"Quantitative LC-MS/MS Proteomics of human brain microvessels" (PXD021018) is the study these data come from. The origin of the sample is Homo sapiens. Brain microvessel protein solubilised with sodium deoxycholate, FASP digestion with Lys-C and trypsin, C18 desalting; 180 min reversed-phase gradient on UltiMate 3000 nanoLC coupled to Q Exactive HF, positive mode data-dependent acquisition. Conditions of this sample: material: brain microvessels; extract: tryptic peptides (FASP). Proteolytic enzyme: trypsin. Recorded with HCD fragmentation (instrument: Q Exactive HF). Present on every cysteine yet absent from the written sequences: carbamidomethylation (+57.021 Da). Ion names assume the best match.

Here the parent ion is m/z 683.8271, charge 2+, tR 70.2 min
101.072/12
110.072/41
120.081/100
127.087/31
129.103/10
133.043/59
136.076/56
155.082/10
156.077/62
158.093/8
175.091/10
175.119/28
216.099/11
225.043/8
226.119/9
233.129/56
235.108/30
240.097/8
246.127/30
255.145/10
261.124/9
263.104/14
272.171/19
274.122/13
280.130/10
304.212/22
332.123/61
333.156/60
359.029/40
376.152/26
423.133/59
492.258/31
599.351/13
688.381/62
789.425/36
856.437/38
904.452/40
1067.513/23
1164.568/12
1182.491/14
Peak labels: immonium Y (136.076), y1-NH3 (158.093), a2 (175.091), y1 (175.119), int. PYD (376.152), y4 (492.258), y6 (688.381), y7 (789.425), y8 (904.452), y9 (1067.513), y10 (1164.568)
Likeliest peptide: AMPYDTPVPGYR
Assignment confidence: high, 99%
Competing matches: none close
Mods: none | Precursor error: +0.7 ppm | Intensity explained: 28% | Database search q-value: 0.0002 | Cleavage: one end was not made by the enzyme | Order taken from the database: A1-M2, P7-V8, P9-Y11